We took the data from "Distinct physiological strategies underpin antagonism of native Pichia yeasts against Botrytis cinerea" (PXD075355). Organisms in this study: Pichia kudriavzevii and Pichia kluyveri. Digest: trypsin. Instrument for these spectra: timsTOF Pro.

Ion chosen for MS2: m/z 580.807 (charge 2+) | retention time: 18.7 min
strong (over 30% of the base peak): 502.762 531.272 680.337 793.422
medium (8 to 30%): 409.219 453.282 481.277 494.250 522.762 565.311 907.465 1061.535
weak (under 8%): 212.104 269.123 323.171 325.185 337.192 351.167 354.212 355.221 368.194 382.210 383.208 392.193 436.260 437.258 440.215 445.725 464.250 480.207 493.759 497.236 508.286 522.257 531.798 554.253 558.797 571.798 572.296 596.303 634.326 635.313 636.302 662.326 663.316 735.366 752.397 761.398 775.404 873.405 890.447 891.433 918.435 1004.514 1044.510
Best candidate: VGPNLN(deam)GVFSR
Confidence: very high
Mods: deamidation on N6
Elemental formula: C51H81N15O16
Calculated mass: 1159.5986 Da
Bond coverage: 8 of 10
Species: Pichia kluyveri
Observed mass: 1159.599 Da
Residues the ladder does not order: F9-R11
Interpreted peaks: 409.219 y3 | 508.286 y4 | 565.311 y5 | 680.337 y6 | 793.422 y7 | 907.465 y8 | 1004.514 y9 | 502.762 y9++ | 1061.535 y10 | 531.272 y10++ | 368.194 b4 | 481.277 b5 | 596.303 b6 | 752.397 b8 | 392.193 y3-NH3 | 662.326 y6-H2O | 663.316 y6-NH3 | 775.404 y7-H2O | 890.447 y8-NH3 | 445.725 y8-NH3++ | 493.759 y9-H2O++ | 494.250 y9-NH3++ | 1044.510 y10-NH3 | 522.762 y10-NH3++ | 351.167 b4-NH3 | 464.250 b5-NH3 | 635.313 b7-H2O | 636.302 b7-NH3 | 735.366 b8-NH3 | 453.282 a5 | 571.798 p-H2O++ | 572.296 p-NH3++ | 212.104 internal-PN | 269.123 internal-GPN | 325.185 internal-PNL | 382.210 internal-GPNL | 440.215 internal-PNLN(deam) | 497.236 internal-PNLN(deam)G